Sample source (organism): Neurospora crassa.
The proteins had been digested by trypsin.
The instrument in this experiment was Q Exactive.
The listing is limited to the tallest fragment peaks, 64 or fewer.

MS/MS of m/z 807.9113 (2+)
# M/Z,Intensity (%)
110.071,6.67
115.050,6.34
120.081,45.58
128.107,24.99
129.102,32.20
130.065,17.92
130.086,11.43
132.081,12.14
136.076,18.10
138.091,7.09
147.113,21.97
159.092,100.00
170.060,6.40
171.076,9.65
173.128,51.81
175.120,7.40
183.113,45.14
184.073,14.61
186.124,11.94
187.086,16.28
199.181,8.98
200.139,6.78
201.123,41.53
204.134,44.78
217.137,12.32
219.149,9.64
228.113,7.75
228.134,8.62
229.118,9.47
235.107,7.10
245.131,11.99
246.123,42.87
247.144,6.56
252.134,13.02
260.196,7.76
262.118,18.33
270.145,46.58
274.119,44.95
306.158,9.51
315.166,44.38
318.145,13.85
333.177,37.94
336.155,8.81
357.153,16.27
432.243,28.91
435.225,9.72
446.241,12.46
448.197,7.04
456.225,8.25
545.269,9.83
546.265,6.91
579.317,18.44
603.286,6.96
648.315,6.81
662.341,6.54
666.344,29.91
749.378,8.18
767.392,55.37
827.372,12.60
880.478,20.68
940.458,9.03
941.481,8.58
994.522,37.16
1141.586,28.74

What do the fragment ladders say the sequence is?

The precursor, m/z 807.9113 with charge state 2+, has neutral mass 1613.808 Da.

y series from the C-terminal end, starting value H2O + H+ (19.018):
y1 147.113: +128.095 = K
y2 204.134: +57.021 = G
y3 333.177: +129.043 = E
y4 432.243: +99.066 = V
y5 579.317: +147.074 = F
y6 666.344: +87.027 = S
y7 767.392: +101.048 = T
y8 880.478: +113.086 = L/I
y9 994.522: +114.044 = N
y10 1141.586: +147.064 = F
Going from the last y ion to the whole peptide (MH+): 473.23 = a gap, not read here

Combined: <gap 473.23>FNLTSFVEGK. These steps give only the mass of each gap. L = Leu or Ile.

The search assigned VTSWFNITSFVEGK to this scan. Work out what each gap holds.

473.23 = VTSW (calculated 473.227)
Peptide mass: 1613.809 Da (calculated).

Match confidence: secure, 99%
Peak labels:
ion	m/z
imm(F)	120.081
y1-H2O	129.102
y1-NH3	130.086
y1	147.113
imm(W)	159.092
a2	173.128
b2-H2O	183.113
y2-H2O	186.124
internal-NI-CO	200.139
b2	201.123
y2	204.134
internal-FV-CO	219.149
internal-NI	228.134
internal-VE	229.118
internal-SF	235.107
internal-SW-CO	246.123
internal-FV	247.144
internal-FN	262.118
b3-H2O	270.145
internal-SW	274.119
y3-H2O	315.166
internal-TSF-H2O	318.145
y3	333.177
internal-TSF	336.155
y4	432.243
internal-TSFV	435.225
internal-WFN	448.197
b4-H2O	456.225
y5	579.317
b5-H2O	603.286
y6	666.344
y7-H2O	749.378
y7	767.392
y8	880.478
y9	994.522
y10	1141.586